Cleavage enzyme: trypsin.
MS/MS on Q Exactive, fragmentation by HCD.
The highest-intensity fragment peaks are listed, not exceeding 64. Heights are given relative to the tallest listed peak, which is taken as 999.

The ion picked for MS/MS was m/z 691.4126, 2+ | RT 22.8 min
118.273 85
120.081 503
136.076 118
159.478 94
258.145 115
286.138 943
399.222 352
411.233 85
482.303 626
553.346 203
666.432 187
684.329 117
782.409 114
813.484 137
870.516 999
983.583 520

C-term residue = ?
Arginine [R].

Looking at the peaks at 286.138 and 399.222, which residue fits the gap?
The gap equals 113.084 and corresponds to leucine or isoleucine (L/I), which has a residue mass of 113.084.

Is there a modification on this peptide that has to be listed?
Nope.

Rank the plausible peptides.
1. DGLLIGFIAPPIR - near certain, 99%

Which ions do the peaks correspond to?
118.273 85 unassigned
120.081 503 imm. F
136.076 118 unassigned
159.478 94 unassigned
258.145 115 a3
286.138 943 b3
399.222 352 b4
411.233 85 unassigned
482.303 626 y4
553.346 203 y5
666.432 187 y6
684.329 117 unassigned
782.409 114 unassigned
813.484 137 y7
870.516 999 y8
983.583 520 unassigned

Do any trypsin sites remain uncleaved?
No missed sites.

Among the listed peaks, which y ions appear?
y4, y5, y6, y7 and y8.

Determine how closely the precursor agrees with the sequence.
The deviation from the calculated m/z of 691.4137 is -1.6 ppm.